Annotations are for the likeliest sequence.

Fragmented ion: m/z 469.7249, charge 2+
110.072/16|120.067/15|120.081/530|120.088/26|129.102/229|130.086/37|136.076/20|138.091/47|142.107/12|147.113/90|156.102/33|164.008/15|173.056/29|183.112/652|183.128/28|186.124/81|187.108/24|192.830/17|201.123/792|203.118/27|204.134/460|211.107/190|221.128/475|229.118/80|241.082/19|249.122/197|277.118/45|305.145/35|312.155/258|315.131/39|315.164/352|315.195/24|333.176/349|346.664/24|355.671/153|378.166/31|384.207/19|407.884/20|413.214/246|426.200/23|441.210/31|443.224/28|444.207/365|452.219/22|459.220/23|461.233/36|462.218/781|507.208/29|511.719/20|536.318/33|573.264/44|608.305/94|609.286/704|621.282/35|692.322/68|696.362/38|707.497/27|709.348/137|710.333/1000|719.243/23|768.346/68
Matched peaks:
y6+	710.333
a2+	201.123
y4+	462.218
y5+	609.286
immonium F	120.081
internal TF-CO	221.128
y2+	204.134
y4-H2O+	444.207
y3-H2O+	315.164
y3+	333.176
b3-H2O+	312.155
y1-H2O+	129.102
internal TF	249.122
b2-H2O+	211.107
y6++	355.671
y1+	147.113
y2-H2O+	186.124
b2+	229.118
y6-H2O+	692.322
internal FQ[Deamidated]	277.118
y1-NH3+	130.086
y5++	305.145
internal TFQ[Deamidated]	378.166
internal TFQ[Deamidated]E	507.208
y6-H2O++	346.664
y2-NH3+	187.108
b4-H2O+	459.220
Best candidate: EVTFQ[Deamidated]EGK (confident, 99%)
PTMs: deamidation on Q5
Error: -4.3 ppm
Intensity explained: 79%
Protein match: Ras-related protein Rab-17 (RAB17, Q9H0T7)
Protein positions: 141-148
Protein's organism: Homo sapiens
Measured neutral mass: 937.435 Da
Stretches of unproven order: E1-V2

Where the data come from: The sample analysed here came from Homo sapiens. The digesting enzyme was trypsin. Peptide fragmentation: HCD.